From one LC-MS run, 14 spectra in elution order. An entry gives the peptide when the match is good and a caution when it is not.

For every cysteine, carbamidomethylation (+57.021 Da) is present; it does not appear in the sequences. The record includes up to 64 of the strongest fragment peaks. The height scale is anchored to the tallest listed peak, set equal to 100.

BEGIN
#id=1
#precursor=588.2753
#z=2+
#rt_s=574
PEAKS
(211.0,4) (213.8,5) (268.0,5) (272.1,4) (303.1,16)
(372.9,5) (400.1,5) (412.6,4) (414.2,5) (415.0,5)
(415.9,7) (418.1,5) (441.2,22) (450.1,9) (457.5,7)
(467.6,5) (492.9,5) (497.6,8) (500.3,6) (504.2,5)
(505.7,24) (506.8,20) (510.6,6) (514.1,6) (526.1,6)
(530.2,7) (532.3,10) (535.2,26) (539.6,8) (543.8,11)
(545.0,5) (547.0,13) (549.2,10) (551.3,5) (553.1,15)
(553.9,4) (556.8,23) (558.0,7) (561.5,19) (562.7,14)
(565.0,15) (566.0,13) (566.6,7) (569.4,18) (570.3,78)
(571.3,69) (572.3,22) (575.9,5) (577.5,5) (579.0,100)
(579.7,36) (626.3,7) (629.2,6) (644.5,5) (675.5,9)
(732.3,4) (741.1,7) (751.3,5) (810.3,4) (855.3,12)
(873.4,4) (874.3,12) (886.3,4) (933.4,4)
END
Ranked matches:
1. EFHSAADDKR [0.55]
2. anything else [0.45]
Assignments: y2+ = 303.1 | b3+ = 414.2 | y3+ = 418.1 | p-H2O++ = 579.0 | y6+ = 675.5 | b8-H2O+ = 855.3 | b8+ = 873.4

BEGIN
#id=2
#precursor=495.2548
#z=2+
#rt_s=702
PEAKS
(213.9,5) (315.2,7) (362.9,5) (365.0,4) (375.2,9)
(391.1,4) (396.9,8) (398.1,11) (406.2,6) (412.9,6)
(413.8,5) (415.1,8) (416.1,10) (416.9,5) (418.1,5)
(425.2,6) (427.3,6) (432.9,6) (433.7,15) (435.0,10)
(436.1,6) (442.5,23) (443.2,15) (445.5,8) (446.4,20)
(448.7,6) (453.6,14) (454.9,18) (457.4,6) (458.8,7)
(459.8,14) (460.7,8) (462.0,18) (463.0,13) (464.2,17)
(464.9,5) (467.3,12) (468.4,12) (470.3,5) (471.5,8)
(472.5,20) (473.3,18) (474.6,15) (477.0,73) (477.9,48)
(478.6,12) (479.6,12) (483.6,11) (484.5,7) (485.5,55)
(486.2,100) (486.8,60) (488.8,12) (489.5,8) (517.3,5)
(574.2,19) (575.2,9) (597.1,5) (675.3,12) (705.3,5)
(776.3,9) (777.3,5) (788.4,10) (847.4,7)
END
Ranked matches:
1. AAATTGAAAER [0.98]
Calculated mass: 988.4938 Da
Error: +1.3 ppm
Assignments: b4+ = 315.2 | y3+ = 375.2 | b5-H2O+ = 398.1 | b5+ = 416.1 | y4+ = 446.4 | y10++ = 459.8 | b6+ = 473.3 | p-H2O++ = 486.2 | y5+ = 517.3 | y6+ = 574.2 | y6+ isotope = 575.2 | y7+ = 675.3 | y8+ = 776.3 | y8+ isotope = 777.3 | y9+ = 847.4

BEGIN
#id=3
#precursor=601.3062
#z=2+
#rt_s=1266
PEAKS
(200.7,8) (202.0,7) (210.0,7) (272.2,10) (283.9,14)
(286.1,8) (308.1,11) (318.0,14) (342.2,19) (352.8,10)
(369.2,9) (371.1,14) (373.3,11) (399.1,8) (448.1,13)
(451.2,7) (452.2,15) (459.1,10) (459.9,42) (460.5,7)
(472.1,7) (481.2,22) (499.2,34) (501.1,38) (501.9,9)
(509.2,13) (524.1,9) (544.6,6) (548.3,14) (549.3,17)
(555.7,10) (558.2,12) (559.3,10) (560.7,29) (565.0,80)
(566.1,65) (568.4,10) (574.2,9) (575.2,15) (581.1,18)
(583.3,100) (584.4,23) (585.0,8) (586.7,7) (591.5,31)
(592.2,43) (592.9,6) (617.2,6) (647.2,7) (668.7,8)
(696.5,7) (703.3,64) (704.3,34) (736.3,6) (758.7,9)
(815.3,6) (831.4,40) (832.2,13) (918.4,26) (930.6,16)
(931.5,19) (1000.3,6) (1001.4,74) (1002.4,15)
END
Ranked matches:
1. TVAVQPSAGEDK [0.80]
2. anything else [0.20]
Assignments: b3+ = 272.2 | b4+ = 371.1 | y4+ = 448.1 | b5-H2O+ = 481.2 | b5+ = 499.2 | p-H2O++ = 592.2 | y7+ = 703.3 | y7+ isotope = 704.3 | b8-H2O+ = 736.3 | y8+ = 831.4 | y8+ isotope = 832.2 | y9+ = 930.6 | y10+ = 1001.4 | y10+ isotope = 1002.4

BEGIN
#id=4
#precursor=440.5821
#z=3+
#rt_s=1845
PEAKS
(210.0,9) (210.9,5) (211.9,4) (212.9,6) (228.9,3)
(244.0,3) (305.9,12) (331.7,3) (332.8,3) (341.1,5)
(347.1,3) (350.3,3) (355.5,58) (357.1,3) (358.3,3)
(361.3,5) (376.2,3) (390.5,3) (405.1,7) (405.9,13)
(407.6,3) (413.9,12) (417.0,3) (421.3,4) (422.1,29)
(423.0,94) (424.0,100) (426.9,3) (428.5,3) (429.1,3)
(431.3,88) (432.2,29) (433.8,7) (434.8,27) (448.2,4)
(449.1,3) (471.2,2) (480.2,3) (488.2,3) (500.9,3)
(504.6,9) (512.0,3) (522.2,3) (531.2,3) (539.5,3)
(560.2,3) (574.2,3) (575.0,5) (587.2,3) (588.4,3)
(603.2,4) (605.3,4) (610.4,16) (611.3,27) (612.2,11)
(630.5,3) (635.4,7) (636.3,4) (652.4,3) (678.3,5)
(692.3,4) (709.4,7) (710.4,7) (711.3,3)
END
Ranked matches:
1. ATRPLAVYSVDK [0.80]
2. anything else [0.20]
Assignments: b6++ = 305.9 | b7++ = 355.5 | y3+ = 361.3 | y4-NH3+ = 431.3 | y4-NH3+ isotope = 432.2 | p-H2O+++ = 434.8 | b5+ = 539.5 | b6+ = 610.4 | y5+ = 611.3 | y5+ isotope = 612.2 | b7+ = 709.4

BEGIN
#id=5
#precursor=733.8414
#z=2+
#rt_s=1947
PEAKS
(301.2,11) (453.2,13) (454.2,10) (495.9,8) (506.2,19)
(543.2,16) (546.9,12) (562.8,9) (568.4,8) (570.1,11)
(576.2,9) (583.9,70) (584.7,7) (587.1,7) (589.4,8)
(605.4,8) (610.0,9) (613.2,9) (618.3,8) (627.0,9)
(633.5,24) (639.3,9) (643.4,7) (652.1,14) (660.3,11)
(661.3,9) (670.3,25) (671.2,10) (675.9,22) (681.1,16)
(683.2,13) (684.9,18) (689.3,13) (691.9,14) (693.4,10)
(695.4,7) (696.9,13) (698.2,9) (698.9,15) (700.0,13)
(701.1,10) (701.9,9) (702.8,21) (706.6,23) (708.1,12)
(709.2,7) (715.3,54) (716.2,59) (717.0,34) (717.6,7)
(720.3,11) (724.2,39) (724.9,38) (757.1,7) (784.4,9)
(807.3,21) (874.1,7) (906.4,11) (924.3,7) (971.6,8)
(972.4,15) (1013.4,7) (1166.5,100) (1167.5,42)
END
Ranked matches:
1. SNVPYVSDGAQSDK [0.90]
Calculated mass: 1465.6685 Da
Error: -0.2 ppm
Assignments: b3+ = 301.2 | b5-H2O+ = 543.2 | y11++ = 583.9 | y6-H2O+ = 587.1 | y6+ = 605.4 | y12++ = 633.5 | b6-NH3+ = 643.4 | b6+ = 660.3 | y7+ = 720.3 | y8+ = 807.3 | y9+ = 906.4 | b10-H2O+ = 972.4 | y11+ = 1166.5 | y11+ isotope = 1167.5

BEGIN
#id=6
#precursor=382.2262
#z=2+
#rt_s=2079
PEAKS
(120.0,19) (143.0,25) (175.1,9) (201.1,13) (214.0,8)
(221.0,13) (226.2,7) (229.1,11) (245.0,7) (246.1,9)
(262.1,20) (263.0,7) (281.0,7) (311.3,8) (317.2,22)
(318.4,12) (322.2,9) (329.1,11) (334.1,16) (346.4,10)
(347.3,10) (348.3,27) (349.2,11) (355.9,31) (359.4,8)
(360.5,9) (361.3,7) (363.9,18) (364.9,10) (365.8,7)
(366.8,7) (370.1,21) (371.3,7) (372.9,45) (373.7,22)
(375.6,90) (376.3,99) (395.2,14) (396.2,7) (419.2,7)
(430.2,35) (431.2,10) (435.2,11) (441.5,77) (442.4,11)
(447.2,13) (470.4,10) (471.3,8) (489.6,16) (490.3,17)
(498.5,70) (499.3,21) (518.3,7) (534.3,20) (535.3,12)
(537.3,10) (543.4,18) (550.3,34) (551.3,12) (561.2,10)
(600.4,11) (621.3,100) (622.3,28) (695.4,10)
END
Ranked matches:
1. YGLLAAR [0.90]
Calculated mass: 762.4388 Da
Error: -1.3 ppm
Assignments: y1+ = 175.1 | b2+ = 221.0 | y2-NH3+ = 229.1 | y2+ = 246.1 | y3+ = 317.2 | b3+ = 334.1 | p-H2O++ = 372.9 | a4+ = 419.2 | y4+ = 430.2 | y4+ isotope = 431.2 | b4+ = 447.2 | b5+ = 518.3 | y5+ = 543.4 | y6+ = 600.4

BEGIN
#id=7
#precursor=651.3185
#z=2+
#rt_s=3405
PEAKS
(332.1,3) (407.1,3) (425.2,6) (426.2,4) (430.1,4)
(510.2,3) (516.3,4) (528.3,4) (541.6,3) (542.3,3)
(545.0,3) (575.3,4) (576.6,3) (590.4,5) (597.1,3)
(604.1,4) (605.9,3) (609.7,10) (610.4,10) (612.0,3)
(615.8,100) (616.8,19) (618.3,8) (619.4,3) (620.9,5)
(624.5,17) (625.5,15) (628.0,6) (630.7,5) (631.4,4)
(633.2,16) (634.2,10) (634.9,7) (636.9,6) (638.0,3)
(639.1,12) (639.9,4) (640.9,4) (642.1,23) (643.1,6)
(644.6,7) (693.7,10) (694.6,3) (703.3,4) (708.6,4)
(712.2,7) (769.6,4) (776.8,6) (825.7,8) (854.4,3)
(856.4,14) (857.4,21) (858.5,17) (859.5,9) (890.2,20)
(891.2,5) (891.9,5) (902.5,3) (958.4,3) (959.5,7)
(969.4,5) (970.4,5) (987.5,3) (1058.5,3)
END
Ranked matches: unidentified

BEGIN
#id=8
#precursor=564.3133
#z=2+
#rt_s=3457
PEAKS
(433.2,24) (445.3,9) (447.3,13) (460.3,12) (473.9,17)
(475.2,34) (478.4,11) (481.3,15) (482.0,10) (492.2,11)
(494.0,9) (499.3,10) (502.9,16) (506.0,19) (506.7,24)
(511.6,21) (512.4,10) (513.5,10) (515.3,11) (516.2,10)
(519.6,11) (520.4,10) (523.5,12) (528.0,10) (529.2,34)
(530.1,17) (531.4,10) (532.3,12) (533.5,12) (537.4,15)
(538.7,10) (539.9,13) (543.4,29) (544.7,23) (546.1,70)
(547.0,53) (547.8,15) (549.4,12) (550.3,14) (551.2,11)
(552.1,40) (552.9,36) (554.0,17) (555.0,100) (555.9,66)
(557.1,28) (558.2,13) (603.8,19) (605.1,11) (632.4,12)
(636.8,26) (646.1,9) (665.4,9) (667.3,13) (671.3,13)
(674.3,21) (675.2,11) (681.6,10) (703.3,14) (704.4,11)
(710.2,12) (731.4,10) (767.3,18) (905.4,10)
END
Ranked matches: unidentified

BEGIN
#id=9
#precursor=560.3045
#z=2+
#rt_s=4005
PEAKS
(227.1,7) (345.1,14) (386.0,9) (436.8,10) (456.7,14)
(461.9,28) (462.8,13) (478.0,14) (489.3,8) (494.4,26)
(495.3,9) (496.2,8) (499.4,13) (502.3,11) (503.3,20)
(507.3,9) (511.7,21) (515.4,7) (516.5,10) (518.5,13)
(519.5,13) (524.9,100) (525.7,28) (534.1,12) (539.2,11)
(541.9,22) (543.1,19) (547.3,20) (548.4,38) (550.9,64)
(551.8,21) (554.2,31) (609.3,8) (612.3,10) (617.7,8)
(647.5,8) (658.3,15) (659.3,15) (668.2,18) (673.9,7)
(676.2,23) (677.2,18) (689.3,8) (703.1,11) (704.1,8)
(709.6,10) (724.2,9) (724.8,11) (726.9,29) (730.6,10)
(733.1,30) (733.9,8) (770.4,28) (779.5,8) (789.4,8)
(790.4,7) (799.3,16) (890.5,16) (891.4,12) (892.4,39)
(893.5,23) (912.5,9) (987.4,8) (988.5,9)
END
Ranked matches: not identified

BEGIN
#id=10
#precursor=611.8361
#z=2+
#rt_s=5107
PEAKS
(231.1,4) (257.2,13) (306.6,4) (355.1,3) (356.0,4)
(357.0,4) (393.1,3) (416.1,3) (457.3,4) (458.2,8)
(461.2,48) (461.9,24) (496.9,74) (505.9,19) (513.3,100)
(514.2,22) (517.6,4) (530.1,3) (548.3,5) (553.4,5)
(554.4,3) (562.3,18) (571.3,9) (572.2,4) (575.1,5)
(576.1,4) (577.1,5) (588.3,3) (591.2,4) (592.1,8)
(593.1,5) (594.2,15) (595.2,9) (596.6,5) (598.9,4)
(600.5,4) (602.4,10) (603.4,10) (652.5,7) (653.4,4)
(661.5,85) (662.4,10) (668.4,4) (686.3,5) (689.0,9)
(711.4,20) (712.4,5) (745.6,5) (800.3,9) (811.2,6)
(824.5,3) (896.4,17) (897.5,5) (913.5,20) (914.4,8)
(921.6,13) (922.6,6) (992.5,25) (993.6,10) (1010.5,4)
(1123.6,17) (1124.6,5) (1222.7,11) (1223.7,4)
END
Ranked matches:
1. VMPFLELFAR [0.45]
2. anything else [0.55]
Assignments: b2+ = 231.1 | y3+ = 393.1 | b4-H2O+ = 457.3 | y8++ = 496.9 | y9++ = 562.3 | b5+ = 588.3 | y8+ = 992.5 | y8+ isotope = 993.6 | y9+ = 1123.6 | y9+ isotope = 1124.6

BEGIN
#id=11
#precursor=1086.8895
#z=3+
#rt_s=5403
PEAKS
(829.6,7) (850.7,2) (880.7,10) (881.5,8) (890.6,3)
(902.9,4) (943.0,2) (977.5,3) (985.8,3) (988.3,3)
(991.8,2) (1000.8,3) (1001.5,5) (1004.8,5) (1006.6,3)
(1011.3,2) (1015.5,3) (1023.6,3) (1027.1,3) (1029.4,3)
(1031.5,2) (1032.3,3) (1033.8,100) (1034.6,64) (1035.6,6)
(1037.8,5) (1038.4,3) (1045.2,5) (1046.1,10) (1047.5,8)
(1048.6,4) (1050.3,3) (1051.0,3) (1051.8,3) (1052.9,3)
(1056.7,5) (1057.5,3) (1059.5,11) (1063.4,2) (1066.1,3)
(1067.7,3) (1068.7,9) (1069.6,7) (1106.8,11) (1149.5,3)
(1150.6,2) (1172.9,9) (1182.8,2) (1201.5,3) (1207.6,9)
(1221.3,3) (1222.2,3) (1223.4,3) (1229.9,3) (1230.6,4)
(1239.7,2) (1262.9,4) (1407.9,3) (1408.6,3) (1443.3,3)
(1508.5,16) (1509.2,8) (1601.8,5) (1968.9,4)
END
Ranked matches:
1. TLNEGGFQSIPNPVFPGGAIIGCSAGFLNVPK [0.60]
2. anything else [0.40]
Assignments: y18++ = 902.9 | b10-H2O+ = 1029.4 | b10+ = 1047.5 | b10+ isotope = 1048.6 | y22++ = 1106.8 | y11+ = 1149.5 | y11+ isotope = 1150.6 | b24++ = 1207.6 | b30++ = 1508.5 | b15+ = 1601.8

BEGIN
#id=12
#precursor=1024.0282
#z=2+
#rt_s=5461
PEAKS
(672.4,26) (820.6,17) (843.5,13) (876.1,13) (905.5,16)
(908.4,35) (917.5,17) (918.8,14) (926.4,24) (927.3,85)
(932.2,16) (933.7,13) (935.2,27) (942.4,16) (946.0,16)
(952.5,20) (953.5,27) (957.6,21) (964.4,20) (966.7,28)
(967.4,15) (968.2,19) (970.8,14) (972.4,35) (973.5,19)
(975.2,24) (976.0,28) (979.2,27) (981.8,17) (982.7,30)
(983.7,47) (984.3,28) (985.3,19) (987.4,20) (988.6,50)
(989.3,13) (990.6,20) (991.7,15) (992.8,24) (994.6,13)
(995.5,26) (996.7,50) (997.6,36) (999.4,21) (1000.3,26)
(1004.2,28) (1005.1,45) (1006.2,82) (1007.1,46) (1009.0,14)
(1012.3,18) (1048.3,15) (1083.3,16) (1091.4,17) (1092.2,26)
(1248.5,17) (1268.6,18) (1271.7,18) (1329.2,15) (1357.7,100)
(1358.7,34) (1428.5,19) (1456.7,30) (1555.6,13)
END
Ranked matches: none found

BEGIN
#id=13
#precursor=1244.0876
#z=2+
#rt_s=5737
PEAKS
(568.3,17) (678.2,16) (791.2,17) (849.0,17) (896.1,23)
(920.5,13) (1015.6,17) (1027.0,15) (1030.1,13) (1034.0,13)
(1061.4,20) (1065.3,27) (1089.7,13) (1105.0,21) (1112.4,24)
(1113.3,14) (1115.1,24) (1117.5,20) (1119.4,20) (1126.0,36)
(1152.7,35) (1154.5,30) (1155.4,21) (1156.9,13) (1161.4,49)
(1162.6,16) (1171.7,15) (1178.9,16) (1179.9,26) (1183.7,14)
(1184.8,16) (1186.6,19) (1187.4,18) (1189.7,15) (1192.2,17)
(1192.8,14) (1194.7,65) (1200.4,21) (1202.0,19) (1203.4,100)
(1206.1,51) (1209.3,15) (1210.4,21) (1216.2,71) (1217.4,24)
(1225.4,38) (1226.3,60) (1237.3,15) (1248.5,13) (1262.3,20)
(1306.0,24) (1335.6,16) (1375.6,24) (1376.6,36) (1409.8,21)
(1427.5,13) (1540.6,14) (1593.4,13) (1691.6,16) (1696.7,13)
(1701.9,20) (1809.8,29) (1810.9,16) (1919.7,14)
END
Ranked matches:
1. AVANVIGATNDEDGVAQAIYDYAF [0.80]
2. anything else [0.20]
Assignments: b6+ = 568.3 | y5+ or b8-H2O+ = 678.2 | y6+ = 791.2 | y9+ = 1061.4 | y11-NH3+ = 1200.4 | y11+ = 1217.4 | b18+ = 1696.7 | b19+ = 1809.8 | b19+ isotope = 1810.9 | y18+ = 1919.7

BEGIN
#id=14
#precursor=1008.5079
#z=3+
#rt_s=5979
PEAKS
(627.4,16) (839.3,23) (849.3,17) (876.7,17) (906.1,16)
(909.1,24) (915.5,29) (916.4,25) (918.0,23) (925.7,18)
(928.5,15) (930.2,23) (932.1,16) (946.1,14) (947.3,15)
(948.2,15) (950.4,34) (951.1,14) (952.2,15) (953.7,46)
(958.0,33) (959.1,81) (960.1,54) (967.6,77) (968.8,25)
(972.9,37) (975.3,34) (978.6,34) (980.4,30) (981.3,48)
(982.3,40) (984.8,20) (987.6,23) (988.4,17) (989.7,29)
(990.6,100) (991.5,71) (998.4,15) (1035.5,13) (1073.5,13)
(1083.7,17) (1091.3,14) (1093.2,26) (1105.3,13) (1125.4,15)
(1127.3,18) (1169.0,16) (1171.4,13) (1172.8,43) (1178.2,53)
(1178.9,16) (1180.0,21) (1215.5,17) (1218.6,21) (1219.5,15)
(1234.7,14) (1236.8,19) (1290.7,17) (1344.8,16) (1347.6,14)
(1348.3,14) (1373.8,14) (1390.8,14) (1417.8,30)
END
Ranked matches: no reliable match

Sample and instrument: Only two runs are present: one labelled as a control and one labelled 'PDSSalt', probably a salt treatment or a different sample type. Digestion of the proteins employed trypsin. Note that fragmentation was by CID. Low-resolution MS/MS; allow 0.5 m/z on fragment masses.